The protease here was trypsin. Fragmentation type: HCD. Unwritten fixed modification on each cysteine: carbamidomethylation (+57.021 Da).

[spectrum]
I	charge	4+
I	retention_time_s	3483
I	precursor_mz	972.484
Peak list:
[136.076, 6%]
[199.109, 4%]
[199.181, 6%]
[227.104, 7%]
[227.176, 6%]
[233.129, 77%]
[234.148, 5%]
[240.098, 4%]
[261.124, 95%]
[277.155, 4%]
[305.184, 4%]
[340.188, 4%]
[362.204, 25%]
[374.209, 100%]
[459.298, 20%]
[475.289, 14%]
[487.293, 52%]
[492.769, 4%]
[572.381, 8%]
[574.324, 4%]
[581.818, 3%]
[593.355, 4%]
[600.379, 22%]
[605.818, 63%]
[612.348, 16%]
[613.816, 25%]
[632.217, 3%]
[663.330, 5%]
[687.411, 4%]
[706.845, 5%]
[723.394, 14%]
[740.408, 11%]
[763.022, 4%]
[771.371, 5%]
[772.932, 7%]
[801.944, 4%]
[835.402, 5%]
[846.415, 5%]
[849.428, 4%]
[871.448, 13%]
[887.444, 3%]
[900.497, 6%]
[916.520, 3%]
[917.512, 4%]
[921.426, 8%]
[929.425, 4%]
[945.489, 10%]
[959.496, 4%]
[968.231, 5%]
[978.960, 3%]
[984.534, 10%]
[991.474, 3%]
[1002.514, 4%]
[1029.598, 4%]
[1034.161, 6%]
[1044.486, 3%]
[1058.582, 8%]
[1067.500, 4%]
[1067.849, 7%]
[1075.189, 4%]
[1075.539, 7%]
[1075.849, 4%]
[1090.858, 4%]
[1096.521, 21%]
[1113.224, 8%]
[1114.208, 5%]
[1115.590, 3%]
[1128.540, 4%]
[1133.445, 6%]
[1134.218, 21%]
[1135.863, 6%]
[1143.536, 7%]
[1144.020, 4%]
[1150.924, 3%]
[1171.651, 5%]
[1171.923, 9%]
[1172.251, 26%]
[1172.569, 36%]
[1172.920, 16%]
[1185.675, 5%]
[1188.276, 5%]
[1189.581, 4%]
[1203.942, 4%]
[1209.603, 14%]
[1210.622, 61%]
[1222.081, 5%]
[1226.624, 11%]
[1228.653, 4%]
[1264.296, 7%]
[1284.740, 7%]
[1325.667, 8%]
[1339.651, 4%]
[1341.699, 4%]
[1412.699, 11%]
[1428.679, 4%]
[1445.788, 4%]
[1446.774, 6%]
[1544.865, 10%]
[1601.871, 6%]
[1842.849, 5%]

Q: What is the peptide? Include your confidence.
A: PYLLISTQIRMEVGPTM(+15.99)VGDEQSDPELMQHLGASK, 99%

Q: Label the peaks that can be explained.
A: 136.076 [immonium Y], 199.109 [int(PT)], 199.181 [int(LL-CO)], 227.104 [int(PE)], 227.176 [int(LL)], 233.129 [a2], 234.148 [y2], 261.124 [b2], 277.155 [int(YL)], 305.184 [y3], 340.188 [int(PEL)], 362.204 [y4], 374.209 [b3], 459.298 [a4], 475.289 [y5], 487.293 [b4], 492.769 [y9^2+], 572.381 [a5], 593.355 [b10^2+], 600.379 [b5], 605.818 [y11^2+], 612.348 [y6], 663.330 [y12^2+], 687.411 [b6], 706.845 [y13^2+], 723.394 [b12^2+], 740.408 [y7], 772.932 [b13^2+], 835.402 [y15^2+], 871.448 [y8], 900.497 [b16^2+], 916.520 [b8], 921.426 [y17^2+], 968.231 [parent-NH3^4+], 984.534 [y9], 1029.598 [b9], 1044.486 [y19^2+], 1067.500 [y29^3+], 1096.521 [y30^3+], 1134.218 [y31^3+], 1143.536 [y21^2+], 1171.923 [y32^3+], 1172.251 [y32^3+ M+1], 1209.603 [y33^3+], 1210.622 [y11], 1325.667 [y12], 1412.699 [y13], 1445.788 [b12], 1544.865 [b13], 1601.871 [b14]

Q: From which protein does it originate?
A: GTP cyclohydrolase 1 feedback regulatory protein (GCHFR, P30047), residues 2 to 36.

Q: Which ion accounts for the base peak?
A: The peak at m/z 374.209 comes from b3, that is, the first 3 residues (PYL), charge 1+.

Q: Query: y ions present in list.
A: y2, y3, y4, y5, y6, y7, y8, y9, y11, y12, y13, y15, y17, y19, y21, y29, y30, y31, y32 and y33.

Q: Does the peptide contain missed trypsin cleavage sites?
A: The number of missed sites is 1: after R10.